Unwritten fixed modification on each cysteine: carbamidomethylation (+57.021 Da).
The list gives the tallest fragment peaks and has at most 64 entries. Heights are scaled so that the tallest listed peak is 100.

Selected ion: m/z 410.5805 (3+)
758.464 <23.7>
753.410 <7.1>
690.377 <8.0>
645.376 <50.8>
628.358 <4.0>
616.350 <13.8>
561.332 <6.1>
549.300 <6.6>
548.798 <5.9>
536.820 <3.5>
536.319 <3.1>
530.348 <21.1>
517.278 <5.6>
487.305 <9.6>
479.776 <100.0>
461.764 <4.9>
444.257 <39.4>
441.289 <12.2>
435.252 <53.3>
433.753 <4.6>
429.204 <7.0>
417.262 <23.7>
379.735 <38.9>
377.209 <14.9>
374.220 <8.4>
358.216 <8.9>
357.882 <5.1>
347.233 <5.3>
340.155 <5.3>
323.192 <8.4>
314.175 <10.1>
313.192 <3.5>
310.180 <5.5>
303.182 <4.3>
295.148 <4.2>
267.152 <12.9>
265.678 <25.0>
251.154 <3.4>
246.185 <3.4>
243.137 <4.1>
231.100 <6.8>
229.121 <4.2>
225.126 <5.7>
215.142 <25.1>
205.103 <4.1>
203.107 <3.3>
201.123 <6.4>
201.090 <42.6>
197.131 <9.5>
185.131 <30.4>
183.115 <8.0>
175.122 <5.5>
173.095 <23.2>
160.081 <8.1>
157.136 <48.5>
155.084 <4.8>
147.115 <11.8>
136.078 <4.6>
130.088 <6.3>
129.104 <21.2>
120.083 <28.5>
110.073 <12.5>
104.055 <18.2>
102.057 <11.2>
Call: KQAIVEDVTVK, good, 90%
Chemical formula: C54H96N14O18
Calculated mass: 1228.7027 Da
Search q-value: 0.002
Species: Carnobacterium maltaromaticum
Neutral mass: 1228.720 Da
Residues whose order the peaks leave open: K1-I4, D7-V8
Fragment assignments:
m/z 102.057: immonium E
m/z 120.083: b2-H2O^2
m/z 129.104: y1-H2O
m/z 130.088: y1-NH3
m/z 147.115: y1
m/z 215.142: y4-NH3^2
m/z 246.185: y2
m/z 347.233: y3
m/z 441.289: b4
m/z 561.332: y5
m/z 690.377: y6

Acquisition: Experimental condition: material: bacterial cells; medium: meat simulation medium; time: exponential growth phase. Proteins were digested with trypsin. The measurements used Q Exactive HF-X as the mass spectrometer and HCD for fragmentation.